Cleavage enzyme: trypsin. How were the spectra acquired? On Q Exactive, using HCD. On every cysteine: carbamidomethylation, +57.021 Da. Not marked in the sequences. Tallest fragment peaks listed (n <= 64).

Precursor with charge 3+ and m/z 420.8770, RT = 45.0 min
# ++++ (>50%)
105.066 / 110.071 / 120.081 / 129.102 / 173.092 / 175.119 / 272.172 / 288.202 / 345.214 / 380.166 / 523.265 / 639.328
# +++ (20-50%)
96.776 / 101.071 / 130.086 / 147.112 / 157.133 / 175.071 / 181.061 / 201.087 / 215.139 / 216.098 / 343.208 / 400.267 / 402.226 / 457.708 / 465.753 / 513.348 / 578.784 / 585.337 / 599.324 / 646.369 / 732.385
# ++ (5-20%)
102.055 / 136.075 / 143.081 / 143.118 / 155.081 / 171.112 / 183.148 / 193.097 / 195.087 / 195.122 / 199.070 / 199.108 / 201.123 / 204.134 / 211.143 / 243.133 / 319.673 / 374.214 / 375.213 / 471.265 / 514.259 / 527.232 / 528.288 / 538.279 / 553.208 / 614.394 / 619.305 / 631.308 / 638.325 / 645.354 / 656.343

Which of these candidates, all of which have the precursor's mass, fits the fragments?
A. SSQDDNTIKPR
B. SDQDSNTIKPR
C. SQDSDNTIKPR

Choose C, SQDSDNTIKPR.

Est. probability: 0.99
Assigned peaks:
ion	m/z
imm(Q)	101.071
y1	175.119
b2-NH3	199.070
b2	216.098
y2	272.172
y3	400.267
y8^2+	465.753
y4	513.348
y9-H2O^2+	514.259
y9^2+	523.265
y10-NH3^2+	578.784
y5	614.394